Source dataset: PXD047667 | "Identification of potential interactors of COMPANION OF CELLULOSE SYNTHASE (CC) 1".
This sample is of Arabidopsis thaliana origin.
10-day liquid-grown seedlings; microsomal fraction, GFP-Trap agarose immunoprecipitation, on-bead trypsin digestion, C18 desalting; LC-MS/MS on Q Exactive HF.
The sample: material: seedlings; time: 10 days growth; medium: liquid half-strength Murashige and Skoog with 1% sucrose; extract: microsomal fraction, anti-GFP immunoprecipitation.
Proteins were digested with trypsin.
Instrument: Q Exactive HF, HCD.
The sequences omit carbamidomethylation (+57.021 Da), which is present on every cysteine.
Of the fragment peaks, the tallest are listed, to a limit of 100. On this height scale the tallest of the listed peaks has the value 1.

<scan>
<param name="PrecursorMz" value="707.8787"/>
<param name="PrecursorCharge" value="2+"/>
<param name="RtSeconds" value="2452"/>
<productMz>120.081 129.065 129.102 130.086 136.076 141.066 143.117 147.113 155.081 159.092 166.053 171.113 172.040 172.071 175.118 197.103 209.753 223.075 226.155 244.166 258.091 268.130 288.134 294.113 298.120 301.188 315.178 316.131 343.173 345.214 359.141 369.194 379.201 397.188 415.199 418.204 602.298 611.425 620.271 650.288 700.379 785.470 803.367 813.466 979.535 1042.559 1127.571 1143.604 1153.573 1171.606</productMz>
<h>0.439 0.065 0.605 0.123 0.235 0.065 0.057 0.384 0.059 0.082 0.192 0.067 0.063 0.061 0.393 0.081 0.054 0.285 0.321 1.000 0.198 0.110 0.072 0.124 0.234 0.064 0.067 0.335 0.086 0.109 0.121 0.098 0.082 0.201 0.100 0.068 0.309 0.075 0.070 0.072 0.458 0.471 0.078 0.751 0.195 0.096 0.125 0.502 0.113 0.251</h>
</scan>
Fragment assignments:
mz,ion
120.08,immonium F
129.10,y(1)-H2O
130.09,y(1)-NH3
147.11,y(1)
197.10,b(2)-NH3
226.16,y(2)-H2O
244.17,y(2)
258.09,int. PC
315.18,a(3)
343.17,b(3)
345.21,y(3)
359.14,int. PCT
602.30,y(5)
700.38,b(6)
785.47,a(7)
813.47,b(7)
1143.60,a(10)
1171.61,b(10)
Top hit: GREPLFLPCTPK (near certain)
Calculated monoisotopic mass: 1413.7439 Da; Bonds covered: 6 of 11; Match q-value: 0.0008; Precursor neutral mass: 1413.743 Da